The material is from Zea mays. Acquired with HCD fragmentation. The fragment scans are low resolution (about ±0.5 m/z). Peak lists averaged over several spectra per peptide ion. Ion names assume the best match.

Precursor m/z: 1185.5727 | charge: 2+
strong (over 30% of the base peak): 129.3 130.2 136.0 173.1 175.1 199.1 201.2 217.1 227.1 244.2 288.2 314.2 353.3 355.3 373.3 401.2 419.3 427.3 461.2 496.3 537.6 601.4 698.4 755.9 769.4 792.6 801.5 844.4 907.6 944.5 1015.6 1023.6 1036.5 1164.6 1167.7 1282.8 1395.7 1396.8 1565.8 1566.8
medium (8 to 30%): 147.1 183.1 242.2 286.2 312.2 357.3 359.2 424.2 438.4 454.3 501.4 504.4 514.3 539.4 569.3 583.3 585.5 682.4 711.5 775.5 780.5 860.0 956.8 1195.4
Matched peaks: 147.1 = y1 +K; 373.3 = y3 +LL; 501.4 = y4 +Q; 792.6 = y6 +QY; 907.6 = y7 +D; 1036.5 = y8 +E; 1167.7 = y9 +M; 1282.8 = y10 +D; 1395.7 = y11 +L; 698.4 = y11(2+); 1565.8 = y13 +GL; 419.3 = b4; 129.3 = y1-H2O; 242.2 = y2-H2O; 355.3 = y3-H2O; 775.5 = y6-NH3; 314.2 = b3-H2O; 401.2 = b4-H2O; 514.3 = b5-H2O; 844.4 = b9-H2O; 175.1 = a2; 504.4 = a5; 136.0 = imm(Y); 1396.8 = y11 M+1; 1566.8 = y13 M+1
Leading candidate: DSESLSSVGLLDMEDQYQLLK 99%
Modifications: none
Molecular formula: C101H164N24O39S
Calculated monoisotopic mass: 2369.1308 Da
Matched intensity: 44%
Bond coverage: 11 of 20
Residues whose order the peaks leave open: D1-S4, L5-V8, G9-L10, Q16-Y17